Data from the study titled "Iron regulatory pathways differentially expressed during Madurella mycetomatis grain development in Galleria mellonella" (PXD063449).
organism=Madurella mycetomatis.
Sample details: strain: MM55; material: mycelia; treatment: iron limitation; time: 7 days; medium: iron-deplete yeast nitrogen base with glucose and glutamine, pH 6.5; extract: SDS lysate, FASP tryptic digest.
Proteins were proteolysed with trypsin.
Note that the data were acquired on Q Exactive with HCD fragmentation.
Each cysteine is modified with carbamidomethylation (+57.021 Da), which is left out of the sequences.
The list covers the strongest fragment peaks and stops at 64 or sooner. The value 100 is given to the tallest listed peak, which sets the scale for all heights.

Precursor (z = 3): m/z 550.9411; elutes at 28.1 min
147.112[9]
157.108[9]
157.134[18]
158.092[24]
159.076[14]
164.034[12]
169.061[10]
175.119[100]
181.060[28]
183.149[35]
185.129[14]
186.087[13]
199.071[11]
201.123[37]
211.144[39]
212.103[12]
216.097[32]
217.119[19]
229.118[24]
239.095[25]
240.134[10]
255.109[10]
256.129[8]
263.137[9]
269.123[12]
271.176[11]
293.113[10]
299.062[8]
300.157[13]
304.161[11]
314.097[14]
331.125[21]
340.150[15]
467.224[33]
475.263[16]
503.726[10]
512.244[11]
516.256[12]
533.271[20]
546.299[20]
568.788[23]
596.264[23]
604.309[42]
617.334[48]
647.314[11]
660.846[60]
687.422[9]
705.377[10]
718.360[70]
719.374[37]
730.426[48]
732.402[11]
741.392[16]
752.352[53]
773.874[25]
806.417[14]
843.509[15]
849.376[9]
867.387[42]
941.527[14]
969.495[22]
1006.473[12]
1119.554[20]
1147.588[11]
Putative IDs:
* SQDLALRDGVEYER 0.99
Modified residues: none; Molecular formula: C69H111N21O26; Theoretical neutral mass: 1649.8009 Da; Error: +0.3 ppm; Backbone bonds with an ion: 11 of 13; Protein: Probable enoyl-CoA hydratase, mitochondrial (MMYC01_204105, A0A175WBW3); Taxon: Madurella mycetomatis; Stretches of unproven order: S1-Q2, G9-V10
Assigned peaks:
157.108: y1-H2O
157.134: LA-CO internal
158.092: y1-NH3
175.119: y1
185.129: LA internal
199.071: b2-NH3
201.123: DL-CO internal
216.097: b2
229.118: DL internal
293.113: EY internal
300.157: DLA internal
304.161: y2
314.097: b3-NH3
331.125: b3
467.224: y3
503.726: y8-NH3²⁺
512.244: y8²⁺
568.788: y9²⁺
596.264: y4
604.309: y10²⁺
660.846: y11²⁺
718.360: y12²⁺
752.352: y6
773.874: y13-NH3²⁺
849.376: y7-H2O
867.387: y7
1119.554: y9-NH3